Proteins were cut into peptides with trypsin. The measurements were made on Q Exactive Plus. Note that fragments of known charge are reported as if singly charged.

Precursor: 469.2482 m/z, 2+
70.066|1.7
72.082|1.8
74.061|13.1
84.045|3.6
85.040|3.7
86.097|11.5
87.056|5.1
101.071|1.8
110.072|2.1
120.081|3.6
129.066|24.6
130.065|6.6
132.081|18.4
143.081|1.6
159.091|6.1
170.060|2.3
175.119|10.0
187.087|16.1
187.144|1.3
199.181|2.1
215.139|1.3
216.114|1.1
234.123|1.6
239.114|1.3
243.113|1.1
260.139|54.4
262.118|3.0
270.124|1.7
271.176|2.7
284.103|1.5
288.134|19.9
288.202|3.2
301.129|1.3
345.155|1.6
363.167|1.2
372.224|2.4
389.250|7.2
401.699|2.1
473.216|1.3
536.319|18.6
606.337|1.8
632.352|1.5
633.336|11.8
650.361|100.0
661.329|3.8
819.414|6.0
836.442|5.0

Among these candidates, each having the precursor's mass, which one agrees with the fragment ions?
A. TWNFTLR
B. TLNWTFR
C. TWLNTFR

Choose A, TWNFTLR. b and y ions matched: 7 for A, 3 for B and 4 for C.

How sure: 99%
Peak labels: 650.361 y5 | 260.139 a2 | 288.134 b2 | 536.319 y4 | 74.061 a1 | 633.336 y5-NH3 | 86.097 immonium L/I | 175.119 y1 | 389.250 y3 | 159.091 immonium W | 819.414 y6-NH3 | 87.056 immonium N | 836.442 y6 | 120.081 immonium F | 288.202 y2 | 262.118 int. NF | 271.176 y2-NH3 | 372.224 y3-NH3 | 270.124 b2-H2O | 234.123 int. NF-CO | 345.155 int. NFT-H2O | 632.352 y5-H2O | 301.129 int. WN | 215.139 int. TL | 187.144 int. TL-CO | 363.167 int. NFT